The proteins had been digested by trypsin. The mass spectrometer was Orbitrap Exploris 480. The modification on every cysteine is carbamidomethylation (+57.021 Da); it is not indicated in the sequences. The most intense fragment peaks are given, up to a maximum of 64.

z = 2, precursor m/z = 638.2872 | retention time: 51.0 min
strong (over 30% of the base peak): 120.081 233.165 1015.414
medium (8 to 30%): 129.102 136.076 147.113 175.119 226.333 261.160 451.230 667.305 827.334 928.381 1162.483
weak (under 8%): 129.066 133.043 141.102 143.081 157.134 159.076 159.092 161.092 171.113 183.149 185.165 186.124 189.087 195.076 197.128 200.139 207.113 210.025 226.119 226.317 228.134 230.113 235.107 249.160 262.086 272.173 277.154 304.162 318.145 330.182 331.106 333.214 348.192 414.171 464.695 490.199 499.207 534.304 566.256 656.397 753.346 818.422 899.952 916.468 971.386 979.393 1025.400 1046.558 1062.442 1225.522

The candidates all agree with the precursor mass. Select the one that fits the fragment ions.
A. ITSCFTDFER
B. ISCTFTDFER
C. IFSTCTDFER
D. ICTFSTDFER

Best fit: C
b and y ions matched in the spectrum: 6 for A, 6 for B, 13 for C and 6 for D.

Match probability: 0.99
Peak labels:
- 175.119: y1
- 304.162: y2
- 451.230: y3
- 566.256: y4
- 667.305: y5
- 827.334: y6
- 414.171: y6^2+
- 928.381: y7
- 464.695: y7^2+
- 1015.414: y8
- 1162.483: y9
- 261.160: b2
- 348.192: b3
- 499.207: y8-H2O^2+
- 330.182: b3-H2O
- 233.165: a2
- 161.092: internal ST-CO
- 189.087: internal ST
- 207.113: internal FS-CO
- 235.107: internal FS
- 262.086: internal TC
- 120.081: immonium F
- 133.043: immonium C(cam)